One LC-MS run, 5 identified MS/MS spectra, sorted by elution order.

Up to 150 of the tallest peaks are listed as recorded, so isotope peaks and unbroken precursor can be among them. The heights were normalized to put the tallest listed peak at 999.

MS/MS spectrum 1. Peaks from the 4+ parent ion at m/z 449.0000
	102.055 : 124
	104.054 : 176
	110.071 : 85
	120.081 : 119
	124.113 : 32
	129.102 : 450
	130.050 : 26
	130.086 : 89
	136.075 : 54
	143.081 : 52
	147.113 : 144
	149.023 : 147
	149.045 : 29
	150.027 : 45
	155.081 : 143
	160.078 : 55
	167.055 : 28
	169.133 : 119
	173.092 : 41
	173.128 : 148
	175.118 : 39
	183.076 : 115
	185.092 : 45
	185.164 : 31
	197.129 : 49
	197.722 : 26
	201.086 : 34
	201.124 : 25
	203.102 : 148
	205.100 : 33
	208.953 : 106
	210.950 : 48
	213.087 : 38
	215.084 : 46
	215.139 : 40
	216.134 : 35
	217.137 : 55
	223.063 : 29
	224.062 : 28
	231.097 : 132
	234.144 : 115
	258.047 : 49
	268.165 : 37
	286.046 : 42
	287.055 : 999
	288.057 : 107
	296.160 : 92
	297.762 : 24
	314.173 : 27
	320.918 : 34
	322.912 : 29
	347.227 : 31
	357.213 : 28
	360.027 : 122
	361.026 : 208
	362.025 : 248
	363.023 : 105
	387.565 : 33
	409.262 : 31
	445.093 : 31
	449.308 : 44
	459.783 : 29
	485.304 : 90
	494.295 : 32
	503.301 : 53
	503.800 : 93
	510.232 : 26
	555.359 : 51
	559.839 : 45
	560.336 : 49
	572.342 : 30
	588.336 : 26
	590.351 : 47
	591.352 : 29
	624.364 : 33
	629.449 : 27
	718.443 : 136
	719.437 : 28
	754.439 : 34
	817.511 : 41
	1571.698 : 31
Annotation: 102.06 is a1, 104.05 is imm M, 129.10 is y1-H2O, 130.09 is y1-NH3, 147.11 is y1, 173.09 is a2, 183.08 is b2-H2O, 201.09 is b2, 216.13 is y2-H2O, 234.14 is y2, 296.16 is b3-H2O, 314.17 is b3, 347.23 is y3, 357.21 is internal DKL, 409.26 is y7²⁺, 459.78 is y8²⁺, 485.30 is internal KDKL, 494.30 is y9-H2O²⁺, 503.30 is y9²⁺, 559.84 is y10²⁺, 560.34 is y10²⁺ M+1, 572.34 is y5-H2O, 590.35 is y5, 591.35 is y5 M+1, 624.36 is y11²⁺, 718.44 is y6, 817.51 is y7
Best match: EALMTELSTVKDKLSK, probability 99%
Theoretical neutral mass: 1791.9652 Da; Precursor error: +3.2 ppm

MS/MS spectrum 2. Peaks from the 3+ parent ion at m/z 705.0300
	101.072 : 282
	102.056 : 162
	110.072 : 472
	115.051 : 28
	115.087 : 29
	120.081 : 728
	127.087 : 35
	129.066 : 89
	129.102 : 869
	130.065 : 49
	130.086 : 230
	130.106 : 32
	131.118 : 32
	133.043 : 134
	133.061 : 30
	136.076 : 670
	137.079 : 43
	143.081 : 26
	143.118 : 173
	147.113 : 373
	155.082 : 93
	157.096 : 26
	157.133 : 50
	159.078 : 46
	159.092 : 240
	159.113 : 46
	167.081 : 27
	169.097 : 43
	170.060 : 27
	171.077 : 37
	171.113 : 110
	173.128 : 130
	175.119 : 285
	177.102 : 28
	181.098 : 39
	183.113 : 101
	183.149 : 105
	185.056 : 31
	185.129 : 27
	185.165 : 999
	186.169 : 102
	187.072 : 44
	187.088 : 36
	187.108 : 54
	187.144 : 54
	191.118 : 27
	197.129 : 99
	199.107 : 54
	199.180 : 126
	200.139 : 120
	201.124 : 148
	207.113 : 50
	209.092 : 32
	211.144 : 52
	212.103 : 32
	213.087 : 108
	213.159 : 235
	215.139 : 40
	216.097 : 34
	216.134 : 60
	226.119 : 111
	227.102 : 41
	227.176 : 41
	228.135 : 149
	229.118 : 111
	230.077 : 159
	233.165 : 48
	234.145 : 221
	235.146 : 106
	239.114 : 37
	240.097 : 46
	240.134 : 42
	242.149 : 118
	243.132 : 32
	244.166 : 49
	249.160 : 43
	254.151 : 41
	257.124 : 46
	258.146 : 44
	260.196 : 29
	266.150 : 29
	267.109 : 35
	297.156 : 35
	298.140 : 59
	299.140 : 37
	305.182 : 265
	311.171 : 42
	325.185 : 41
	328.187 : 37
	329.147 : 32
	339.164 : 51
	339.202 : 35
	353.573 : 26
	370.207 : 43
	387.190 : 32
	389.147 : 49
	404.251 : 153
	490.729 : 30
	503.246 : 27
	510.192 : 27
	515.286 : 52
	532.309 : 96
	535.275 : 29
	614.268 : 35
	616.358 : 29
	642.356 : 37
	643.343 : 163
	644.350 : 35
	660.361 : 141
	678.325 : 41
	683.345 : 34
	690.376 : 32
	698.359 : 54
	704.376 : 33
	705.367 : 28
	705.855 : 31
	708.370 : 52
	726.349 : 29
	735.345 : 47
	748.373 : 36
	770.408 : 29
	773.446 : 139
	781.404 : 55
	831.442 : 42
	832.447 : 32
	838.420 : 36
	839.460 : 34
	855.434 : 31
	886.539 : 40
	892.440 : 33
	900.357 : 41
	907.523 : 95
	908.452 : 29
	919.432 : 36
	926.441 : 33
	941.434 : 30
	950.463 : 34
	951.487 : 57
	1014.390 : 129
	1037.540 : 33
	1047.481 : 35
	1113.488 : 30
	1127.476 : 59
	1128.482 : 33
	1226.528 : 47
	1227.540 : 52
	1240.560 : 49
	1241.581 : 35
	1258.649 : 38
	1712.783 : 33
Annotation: 101.07 is imm Q, 102.06 is imm E, 110.07 is imm H, 120.08 is imm F, 129.10 is y1-H2O, 130.09 is y1-NH3, 130.11 is y1-H2O M+1, 147.11 is y1, 185.17 is a2, 186.17 is a2 M+1, 213.16 is b2, 216.13 is y2-H2O, 234.15 is y2, 258.15 is y5-NH3²⁺, 305.18 is y3, 328.19 is b3, 329.15 is internal VDN, 370.21 is internal LQQ, 404.25 is y4, 510.19 is internal HEEN, 515.29 is y5-NH3, 532.31 is y5, 642.36 is y6-H2O, 643.34 is y6-NH3, 644.35 is y6-NH3 M+1, 660.36 is y6, 698.36 is y12²⁺, 773.45 is y7, 886.54 is y8, 950.46 is y16²⁺, 1226.53 is b10, 1227.54 is b10 M+1, 1258.65 is y11
Best match: LVDNFQHEENLLQQVASK isolated at M+1, probability 90%
Theoretical neutral mass: 2111.0647 Da

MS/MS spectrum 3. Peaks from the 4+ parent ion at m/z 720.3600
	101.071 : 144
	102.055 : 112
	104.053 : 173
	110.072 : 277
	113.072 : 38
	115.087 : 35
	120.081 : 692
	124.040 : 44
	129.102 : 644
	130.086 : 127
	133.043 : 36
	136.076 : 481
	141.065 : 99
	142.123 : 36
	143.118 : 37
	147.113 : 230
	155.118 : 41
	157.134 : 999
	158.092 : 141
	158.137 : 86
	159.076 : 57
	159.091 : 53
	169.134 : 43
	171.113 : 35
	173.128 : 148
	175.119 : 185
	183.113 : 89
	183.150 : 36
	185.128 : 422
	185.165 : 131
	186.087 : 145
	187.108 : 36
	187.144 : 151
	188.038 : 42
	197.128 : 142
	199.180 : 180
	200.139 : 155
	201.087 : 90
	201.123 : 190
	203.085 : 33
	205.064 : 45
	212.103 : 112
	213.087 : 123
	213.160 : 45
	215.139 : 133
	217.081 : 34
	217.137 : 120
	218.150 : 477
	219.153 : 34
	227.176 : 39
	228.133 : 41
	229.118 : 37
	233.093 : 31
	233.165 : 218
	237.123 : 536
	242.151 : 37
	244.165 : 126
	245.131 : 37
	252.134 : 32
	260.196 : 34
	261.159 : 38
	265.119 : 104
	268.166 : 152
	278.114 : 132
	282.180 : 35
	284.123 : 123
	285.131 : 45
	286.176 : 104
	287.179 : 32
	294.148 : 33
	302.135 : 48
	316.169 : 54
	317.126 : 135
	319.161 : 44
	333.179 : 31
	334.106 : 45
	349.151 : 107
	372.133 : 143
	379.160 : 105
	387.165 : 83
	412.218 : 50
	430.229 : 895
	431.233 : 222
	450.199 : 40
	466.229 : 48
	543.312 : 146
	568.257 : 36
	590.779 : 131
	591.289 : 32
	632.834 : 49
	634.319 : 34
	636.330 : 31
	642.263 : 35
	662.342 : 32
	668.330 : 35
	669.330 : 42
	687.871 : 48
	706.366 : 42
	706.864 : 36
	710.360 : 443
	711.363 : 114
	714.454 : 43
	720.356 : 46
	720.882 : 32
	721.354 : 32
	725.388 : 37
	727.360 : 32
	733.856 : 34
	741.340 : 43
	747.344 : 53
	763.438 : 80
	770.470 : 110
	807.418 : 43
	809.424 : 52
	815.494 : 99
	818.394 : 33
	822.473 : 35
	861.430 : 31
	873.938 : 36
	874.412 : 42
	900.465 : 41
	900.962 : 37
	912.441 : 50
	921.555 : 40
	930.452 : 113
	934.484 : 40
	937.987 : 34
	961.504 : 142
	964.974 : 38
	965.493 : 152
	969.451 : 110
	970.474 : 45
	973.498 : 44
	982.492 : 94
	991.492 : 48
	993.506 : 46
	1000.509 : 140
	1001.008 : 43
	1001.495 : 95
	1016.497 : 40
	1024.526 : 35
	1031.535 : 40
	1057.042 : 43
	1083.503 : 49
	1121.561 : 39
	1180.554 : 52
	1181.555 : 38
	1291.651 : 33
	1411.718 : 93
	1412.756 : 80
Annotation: 101.07 is imm Q, 102.06 is imm E, 104.05 is imm M, 110.07 is imm H, 120.08 is imm F, 129.10 is y1-H2O, 130.09 is y1-NH3, 136.08 is imm Y, 147.11 is y1, 157.13 is a2, 158.14 is a2 M+1, 185.13 is b2, 187.14 is internal IT-CO, 197.13 is internal IT-H2O, 200.14 is y2-H2O, 201.09 is internal AE, 201.12 is y2-NH3, 203.09 is internal AM, 213.09 is internal PD, 215.14 is internal IT, 217.14 is internal ML-CO, 218.15 is y2, 219.15 is y2 M+1, 237.12 is internal TY-CO, 245.13 is internal ML, 265.12 is internal TY, 268.17 is b3-H2O, 284.12 is internal PDA, 286.18 is b3, 287.18 is b3 M+1, 302.14 is internal AET, 316.17 is internal AML, 333.18 is y3, 412.22 is y4-H2O, 430.23 is y4, 431.23 is y4 M+1, 543.31 is y5, 632.83 is y11²⁺, 706.37 is y12²⁺, 706.86 is y12²⁺ M+1, 720.36 is precursor⁴⁺, 770.47 is y7, 900.47 is y16²⁺, 900.96 is y16²⁺ M+1, 991.49 is y18-H2O²⁺, 1000.51 is y18²⁺, 1001.01 is y18²⁺ M+1, 1057.04 is y19²⁺, 1180.55 is b11, 1181.56 is b11 M+1, 1411.72 is y12
Best match: AITYN[+0.9840]AMLAETSTVFHQNDVKIPDAK, probability 95%
Theoretical neutral mass: 2877.4219 Da; Precursor error: -3.8 ppm

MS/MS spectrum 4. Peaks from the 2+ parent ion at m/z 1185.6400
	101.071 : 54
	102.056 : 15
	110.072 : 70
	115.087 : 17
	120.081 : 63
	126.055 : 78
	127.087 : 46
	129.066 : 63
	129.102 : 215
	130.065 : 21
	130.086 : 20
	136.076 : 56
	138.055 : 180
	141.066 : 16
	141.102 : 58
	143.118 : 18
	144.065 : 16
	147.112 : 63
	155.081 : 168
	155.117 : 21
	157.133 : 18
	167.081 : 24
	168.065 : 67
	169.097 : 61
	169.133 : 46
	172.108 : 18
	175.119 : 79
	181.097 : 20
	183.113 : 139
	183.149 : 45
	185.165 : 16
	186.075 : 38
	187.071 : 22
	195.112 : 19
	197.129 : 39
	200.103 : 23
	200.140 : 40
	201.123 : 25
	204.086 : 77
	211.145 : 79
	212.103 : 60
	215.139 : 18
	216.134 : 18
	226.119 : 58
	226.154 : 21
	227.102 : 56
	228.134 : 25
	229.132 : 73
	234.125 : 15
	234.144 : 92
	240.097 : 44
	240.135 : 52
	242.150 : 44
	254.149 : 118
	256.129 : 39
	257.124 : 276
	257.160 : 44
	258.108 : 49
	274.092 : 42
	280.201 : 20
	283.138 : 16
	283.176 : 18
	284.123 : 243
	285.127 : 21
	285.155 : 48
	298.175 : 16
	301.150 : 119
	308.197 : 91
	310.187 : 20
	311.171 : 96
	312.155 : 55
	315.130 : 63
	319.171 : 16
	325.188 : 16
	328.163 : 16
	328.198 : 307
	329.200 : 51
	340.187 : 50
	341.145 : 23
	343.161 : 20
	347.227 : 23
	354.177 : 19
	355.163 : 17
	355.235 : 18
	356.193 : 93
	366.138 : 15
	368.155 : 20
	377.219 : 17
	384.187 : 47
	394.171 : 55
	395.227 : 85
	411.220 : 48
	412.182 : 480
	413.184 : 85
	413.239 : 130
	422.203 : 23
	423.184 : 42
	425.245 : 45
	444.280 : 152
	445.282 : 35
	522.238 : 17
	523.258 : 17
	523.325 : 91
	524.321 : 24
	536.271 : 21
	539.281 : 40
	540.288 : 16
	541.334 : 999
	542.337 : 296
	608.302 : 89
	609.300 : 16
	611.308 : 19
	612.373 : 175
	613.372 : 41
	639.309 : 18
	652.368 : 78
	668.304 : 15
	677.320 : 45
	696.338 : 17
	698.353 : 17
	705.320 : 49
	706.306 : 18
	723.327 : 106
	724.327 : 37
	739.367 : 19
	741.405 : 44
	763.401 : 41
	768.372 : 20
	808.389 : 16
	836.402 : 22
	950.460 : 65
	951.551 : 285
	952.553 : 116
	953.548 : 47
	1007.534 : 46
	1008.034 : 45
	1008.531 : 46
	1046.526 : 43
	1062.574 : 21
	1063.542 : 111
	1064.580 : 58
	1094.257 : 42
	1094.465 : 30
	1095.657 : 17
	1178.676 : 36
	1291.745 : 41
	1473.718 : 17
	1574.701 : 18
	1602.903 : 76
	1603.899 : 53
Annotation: 101.07 is a2, 102.06 is imm E, 129.07 is b2, 129.10 is y1-H2O, 130.09 is y1-NH3, 147.11 is y1, 172.11 is a3, 200.10 is b3, 216.13 is y2-H2O, 228.13 is internal AGV, 234.14 is y2, 254.15 is internal GVP, 257.12 is b4, 284.12 is internal PGE, 285.13 is internal PGE M+1, 285.16 is internal GAGV, 298.18 is internal PIS, 308.20 is internal PPI, 311.17 is internal GVPG, 312.16 is internal PVD, 315.13 is internal GEQ, 325.19 is internal QPV, 328.20 is a5, 329.20 is a5 M+1, 340.19 is internal PLE, 343.16 is internal DLN, 347.23 is y3, 355.16 is internal EQP, 356.19 is b5, 395.23 is internal PPIS, 411.22 is internal PLEA, 412.18 is internal PGEQ, 413.18 is internal PGEQ M+1, 444.28 is y4, 445.28 is y4 M+1, 523.33 is y5-H2O, 539.28 is internal PVDLN, 540.29 is internal PVDLN M+1, 541.33 is y5, 542.34 is y5 M+1, 608.30 is internal PGEQPV, 609.30 is internal PGEQPV M+1, 612.37 is y6, 613.37 is y6 M+1, 639.31 is b8, 652.37 is internal PVDLNL, 951.55 is y9, 952.55 is y9 M+1, 1178.68 is y11, 1602.90 is y15, 1603.90 is y15 M+1
Best match: AGAGVPGEQPVDLNLPLEAPPISK isolated at M+1, probability 90%
Theoretical neutral mass: 2368.2638 Da

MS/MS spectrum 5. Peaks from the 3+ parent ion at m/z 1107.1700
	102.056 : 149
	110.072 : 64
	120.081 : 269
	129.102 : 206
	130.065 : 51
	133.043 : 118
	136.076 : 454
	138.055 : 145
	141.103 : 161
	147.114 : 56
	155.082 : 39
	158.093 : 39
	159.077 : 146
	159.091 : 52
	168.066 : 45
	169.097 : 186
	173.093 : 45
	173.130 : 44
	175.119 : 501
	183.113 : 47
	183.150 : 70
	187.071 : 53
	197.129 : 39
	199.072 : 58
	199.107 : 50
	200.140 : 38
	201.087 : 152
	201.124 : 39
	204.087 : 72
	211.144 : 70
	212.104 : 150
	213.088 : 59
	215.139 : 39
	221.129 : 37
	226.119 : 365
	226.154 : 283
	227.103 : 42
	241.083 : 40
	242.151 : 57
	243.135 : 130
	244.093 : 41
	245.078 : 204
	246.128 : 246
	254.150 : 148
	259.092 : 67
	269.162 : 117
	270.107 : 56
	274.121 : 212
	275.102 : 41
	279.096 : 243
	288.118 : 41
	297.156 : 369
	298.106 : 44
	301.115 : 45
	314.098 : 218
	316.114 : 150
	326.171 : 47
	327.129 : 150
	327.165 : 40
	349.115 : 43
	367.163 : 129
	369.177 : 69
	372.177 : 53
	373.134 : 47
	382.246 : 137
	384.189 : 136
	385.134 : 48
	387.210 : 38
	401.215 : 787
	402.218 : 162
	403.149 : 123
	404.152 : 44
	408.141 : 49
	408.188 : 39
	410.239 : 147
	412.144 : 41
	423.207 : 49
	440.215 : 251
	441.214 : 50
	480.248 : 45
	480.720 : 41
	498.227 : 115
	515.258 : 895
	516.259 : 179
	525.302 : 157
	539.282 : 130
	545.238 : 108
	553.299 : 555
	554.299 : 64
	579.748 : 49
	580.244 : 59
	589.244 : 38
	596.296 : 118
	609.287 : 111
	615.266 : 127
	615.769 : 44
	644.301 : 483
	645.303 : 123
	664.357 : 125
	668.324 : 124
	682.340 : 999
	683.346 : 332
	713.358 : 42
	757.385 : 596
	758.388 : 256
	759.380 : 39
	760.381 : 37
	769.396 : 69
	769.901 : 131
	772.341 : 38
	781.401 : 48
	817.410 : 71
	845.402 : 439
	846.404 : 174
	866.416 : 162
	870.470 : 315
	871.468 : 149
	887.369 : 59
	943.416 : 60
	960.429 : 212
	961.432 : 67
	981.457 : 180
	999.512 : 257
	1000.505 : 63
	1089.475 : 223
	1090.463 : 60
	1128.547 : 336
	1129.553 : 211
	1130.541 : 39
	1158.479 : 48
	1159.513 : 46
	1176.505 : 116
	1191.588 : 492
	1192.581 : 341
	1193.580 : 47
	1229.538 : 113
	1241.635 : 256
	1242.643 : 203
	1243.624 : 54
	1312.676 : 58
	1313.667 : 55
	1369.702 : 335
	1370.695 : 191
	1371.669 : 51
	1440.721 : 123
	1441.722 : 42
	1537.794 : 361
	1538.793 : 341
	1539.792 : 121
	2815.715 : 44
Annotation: 102.06 is imm E, 136.08 is imm Y, 158.09 is y1-NH3, 175.12 is y1, 226.12 is internal PAG, 242.15 is internal GAL, 270.11 is internal ESA-H2O, 288.12 is internal ESA, 297.16 is internal PAGA, 298.11 is internal AED-H2O, 301.12 is internal DAN, 316.11 is internal AED, 372.18 is internal LEE, 384.19 is y3-NH3, 401.22 is y3, 402.22 is y3 M+1, 403.15 is internal DESA, 404.15 is internal DESA M+1, 408.14 is internal EYD, 410.24 is internal PAGAL, 498.23 is y4-NH3, 515.26 is y4, 516.26 is y4 M+1, 539.28 is internal PAGALE, 644.30 is y5, 645.30 is y5 M+1, 757.39 is y6, 758.39 is y6 M+1, 769.40 is y14²⁺, 817.41 is y15-H2O²⁺, 870.47 is y7, 871.47 is y7 M+1, 999.51 is y8, 1128.55 is y9, 1129.55 is y9 M+1, 1241.64 is y10, 1242.64 is y10 M+1, 1312.68 is y11, 1369.70 is y12, 1370.70 is y12 M+1, 1440.72 is y13, 1441.72 is y13 M+1, 1537.79 is y14, 1538.79 is y14 M+1, 1539.79 is y14 M+2
Best match: [+42.0106]-M[+15.9949]AVDALEYDESAEDANPAGALEEILENPER, probability 90%
Theoretical neutral mass: 3318.4722 Da; Precursor error: +4.8 ppm

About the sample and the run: Sample source (organism): Homo sapiens. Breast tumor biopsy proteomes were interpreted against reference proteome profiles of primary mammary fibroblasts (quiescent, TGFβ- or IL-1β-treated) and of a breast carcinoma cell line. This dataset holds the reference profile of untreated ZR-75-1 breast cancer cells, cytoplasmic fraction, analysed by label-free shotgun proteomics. Experimental condition: strain: ZR-75-1; material: cultured breast cancer cells; health: breast carcinoma cell line; method: label-free LC-MS/MS, Q Exactive. Digest: trypsin. Fragmentation = HCD.